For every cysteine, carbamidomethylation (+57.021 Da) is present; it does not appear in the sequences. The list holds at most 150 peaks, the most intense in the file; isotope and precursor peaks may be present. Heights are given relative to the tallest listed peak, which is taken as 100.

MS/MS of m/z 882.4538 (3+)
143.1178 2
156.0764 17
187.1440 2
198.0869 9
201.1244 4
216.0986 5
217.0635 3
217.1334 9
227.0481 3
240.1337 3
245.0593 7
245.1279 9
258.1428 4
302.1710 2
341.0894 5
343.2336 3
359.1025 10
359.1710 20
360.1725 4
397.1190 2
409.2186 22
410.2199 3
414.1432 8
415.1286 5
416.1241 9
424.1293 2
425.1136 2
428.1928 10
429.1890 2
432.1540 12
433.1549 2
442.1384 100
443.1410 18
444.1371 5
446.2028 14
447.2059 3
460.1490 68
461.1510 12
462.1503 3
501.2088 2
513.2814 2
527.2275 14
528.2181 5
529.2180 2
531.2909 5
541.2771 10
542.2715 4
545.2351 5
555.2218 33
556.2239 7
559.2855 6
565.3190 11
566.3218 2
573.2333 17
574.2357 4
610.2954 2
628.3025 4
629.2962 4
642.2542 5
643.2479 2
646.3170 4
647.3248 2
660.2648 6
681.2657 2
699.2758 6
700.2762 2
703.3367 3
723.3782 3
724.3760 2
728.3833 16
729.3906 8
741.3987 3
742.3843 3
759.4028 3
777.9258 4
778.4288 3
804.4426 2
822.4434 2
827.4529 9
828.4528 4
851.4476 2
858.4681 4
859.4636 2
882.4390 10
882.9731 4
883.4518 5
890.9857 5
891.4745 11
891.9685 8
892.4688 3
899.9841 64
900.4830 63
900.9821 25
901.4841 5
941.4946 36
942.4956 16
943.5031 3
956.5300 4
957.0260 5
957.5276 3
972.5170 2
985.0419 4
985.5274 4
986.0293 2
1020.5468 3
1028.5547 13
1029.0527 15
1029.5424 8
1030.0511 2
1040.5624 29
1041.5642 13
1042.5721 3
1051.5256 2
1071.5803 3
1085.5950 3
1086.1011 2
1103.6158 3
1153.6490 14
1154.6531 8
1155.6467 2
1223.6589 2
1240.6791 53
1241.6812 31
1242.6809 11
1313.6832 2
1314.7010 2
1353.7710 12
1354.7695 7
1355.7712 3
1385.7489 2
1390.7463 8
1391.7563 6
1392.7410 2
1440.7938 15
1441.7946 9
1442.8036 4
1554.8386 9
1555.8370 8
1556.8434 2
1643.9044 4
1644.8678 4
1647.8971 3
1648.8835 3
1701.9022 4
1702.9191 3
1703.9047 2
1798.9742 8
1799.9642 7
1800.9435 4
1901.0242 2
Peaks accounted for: 156.0764 = y1+ +H, 409.2186 = y4+ +PGV, 565.3190 = y5+ +R, 728.3833 = y6+ +Y, 827.4529 = y7+ +V, 941.4946 = y8+ +N, 1040.5624 = y9+ +V, 1153.6490 = y10+ +L, 1240.6791 = y11+ +S, 1353.7710 = y12+ +I, 1440.7938 = y13+ +S, 1554.8386 = y14+ +N, 777.9258 = y14++, 1701.9022 = y15+ +F, 851.4476 = y15++, 1798.9742 = y16+ +P, 899.9841 = y16++, 956.5300 = y17++ +I, 985.0419 = y18++ +G, 1028.5547 = y19++ +S, 1223.6589 = y11-NH3+, 890.9857 = y16-H2O++, 891.4745 = y16-NH3++, 359.1025 = b3-NH3+, 460.1490 = b4-NH3+, 573.2333 = b5-NH3+, 660.2648 = b6-NH3+, 198.0869 = internal-TN-H2O, 201.1244 = internal-IS, 216.0986 = internal-TN, 217.1334 = internal-PF-CO, 240.1337 = internal-ISG-H2O, 245.1279 = internal-PF, 258.1428 = internal-ISG, 302.1710 = internal-TIS, 359.1710 = internal-PFN, 446.2028 = internal-PFNS, 559.2855 = internal-PFNSI, 646.3170 = internal-PFNSIS, 360.1725 = internal-PFN isotope, 410.2199 = y4+ isotope, 447.2059 = internal-PFNS isotope, 461.1510 = b4-NH3+ isotope, 462.1503 = b4-NH3+ 2nd isotope, 566.3218 = y5+ isotope, 574.2357 = b5-NH3+ isotope, 647.3248 = internal-PFNSIS isotope, 729.3906 = y6+ isotope, 778.4288 = y14++ isotope, 828.4528 = y7+ isotope, 891.9685 = y16-NH3++ isotope, 892.4688 = y16-NH3++ 2nd isotope, 900.4830 = y16++ isotope, 900.9821 = y16++ 2nd isotope, 901.4841 = y16++ 3rd isotope, 942.4956 = y8+ isotope, 943.5031 = y8+ 2nd isotope, 957.0260 = y17++ isotope, 957.5276 = y17++ 2nd isotope, 1029.0527 = y19++ isotope, 1041.5642 = y9+ isotope, 1042.5721 = y9+ 2nd isotope, 1154.6531 = y10+ isotope, 1155.6467 = y10+ 2nd isotope, 1241.6812 = y11+ isotope, 1242.6809 = y11+ 2nd isotope, 1354.7695 = y12+ isotope, 1355.7712 = y12+ 2nd isotope, 1441.7946 = y13+ isotope, 1442.8036 = y13+ 2nd isotope, 1555.8370 = y14+ isotope, 1556.8434 = y14+ 2nd isotope, 1702.9191 = y15+ isotope, 1799.9642 = y16+ isotope
ID: CTNTISGIPFNSISLVNVYRPGVH
ID confidence: 99%
Modifications: only the fixed ones | Elemental formula: C117H185N33O35S | Monoisotopic mass: 2644.3432 Da | Precursor error: -1.4 ppm | Bond coverage: 17 of 23 | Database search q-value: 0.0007 | From protein: Chemokine subfamily B Cys-X-Cys (Ppbp, Q9EQI5) | Species: Mus musculus | Neutral mass: 2644.340 Da | Peptide ends: one end was not made by the enzyme

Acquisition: Sample species: Mus musculus. Experimental condition: genotype: wild type; material: platelet releasate; treatment: thrombin 0.5 U/ml; time: 5 min; sex: male. Protein digestion was performed with trypsin. The mass spectrometer used was Q Exactive HF, with HCD as the fragmentation method.